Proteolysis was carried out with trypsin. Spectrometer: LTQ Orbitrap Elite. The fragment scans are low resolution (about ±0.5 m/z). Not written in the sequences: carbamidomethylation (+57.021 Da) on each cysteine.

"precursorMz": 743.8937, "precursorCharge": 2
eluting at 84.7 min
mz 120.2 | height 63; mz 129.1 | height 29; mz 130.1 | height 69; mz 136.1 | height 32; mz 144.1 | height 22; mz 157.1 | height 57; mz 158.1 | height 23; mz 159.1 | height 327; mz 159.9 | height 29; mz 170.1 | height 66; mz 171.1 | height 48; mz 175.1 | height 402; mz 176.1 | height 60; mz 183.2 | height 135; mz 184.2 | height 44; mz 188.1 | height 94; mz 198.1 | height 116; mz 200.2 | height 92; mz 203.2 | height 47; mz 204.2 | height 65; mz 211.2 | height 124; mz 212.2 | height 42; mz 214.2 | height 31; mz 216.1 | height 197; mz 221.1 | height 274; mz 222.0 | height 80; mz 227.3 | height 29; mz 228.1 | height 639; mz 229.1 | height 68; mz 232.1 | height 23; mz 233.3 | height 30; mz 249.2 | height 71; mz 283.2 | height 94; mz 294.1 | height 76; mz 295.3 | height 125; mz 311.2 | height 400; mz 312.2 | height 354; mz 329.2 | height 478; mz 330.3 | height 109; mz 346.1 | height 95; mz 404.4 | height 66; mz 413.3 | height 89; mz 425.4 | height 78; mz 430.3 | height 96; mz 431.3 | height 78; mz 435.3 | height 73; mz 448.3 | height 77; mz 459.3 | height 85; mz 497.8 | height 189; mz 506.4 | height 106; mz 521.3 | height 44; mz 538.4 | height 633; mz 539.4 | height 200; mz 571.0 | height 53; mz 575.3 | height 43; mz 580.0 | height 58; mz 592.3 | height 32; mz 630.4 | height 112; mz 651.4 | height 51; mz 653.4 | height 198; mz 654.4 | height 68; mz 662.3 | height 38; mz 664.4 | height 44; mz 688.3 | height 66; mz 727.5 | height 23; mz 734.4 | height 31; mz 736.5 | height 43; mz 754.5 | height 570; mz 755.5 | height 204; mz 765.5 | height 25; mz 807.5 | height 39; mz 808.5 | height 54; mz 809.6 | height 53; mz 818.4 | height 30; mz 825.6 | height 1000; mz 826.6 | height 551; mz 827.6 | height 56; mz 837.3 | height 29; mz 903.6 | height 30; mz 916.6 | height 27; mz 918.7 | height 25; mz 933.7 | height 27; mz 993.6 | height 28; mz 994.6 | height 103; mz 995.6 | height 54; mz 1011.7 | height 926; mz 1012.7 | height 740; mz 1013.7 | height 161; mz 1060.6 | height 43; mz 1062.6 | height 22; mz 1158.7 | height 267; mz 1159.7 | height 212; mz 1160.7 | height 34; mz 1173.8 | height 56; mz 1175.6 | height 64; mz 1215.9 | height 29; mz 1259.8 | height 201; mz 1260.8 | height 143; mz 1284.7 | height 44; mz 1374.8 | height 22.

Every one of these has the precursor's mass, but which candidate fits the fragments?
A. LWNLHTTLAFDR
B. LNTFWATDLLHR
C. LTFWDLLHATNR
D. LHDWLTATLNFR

B: LNTFWATDLLHR.

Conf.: 0.99
Marked peaks: F immonium at 120.2, y1-H2O at 157.1, W immonium at 159.1, y1 at 175.1, a2 at 200.2, b2-NH3 at 211.2, b2 at 228.1, y2-H2O at 294.1, y2-NH3 at 295.3, b3-H2O at 311.2, b3 at 329.2, y7 2+ at 413.3, y3 at 425.4, a4 at 448.3, b4-NH3 at 459.3, y8 2+ at 506.4, y4-NH3 at 521.3, y4 at 538.4, y4 M+1 at 539.4, y10 2+ at 630.4, y5 at 653.4, y5 M+1 at 654.4, b5 at 662.3, y6-H2O at 736.5, y6 at 754.5, y6 M+1 at 755.5, y7-H2O at 807.5, y7-NH3 at 808.5, y7 at 825.6, y7 M+1 at 826.6, y8-H2O at 993.6, y8-NH3 at 994.6, y8-NH3 M+1 at 995.6, y8 at 1011.7, y8 M+1 at 1012.7, b9 at 1062.6, y9 at 1158.7, y9 M+1 at 1159.7, b10 at 1175.6, y10 at 1259.8, y10 M+1 at 1260.8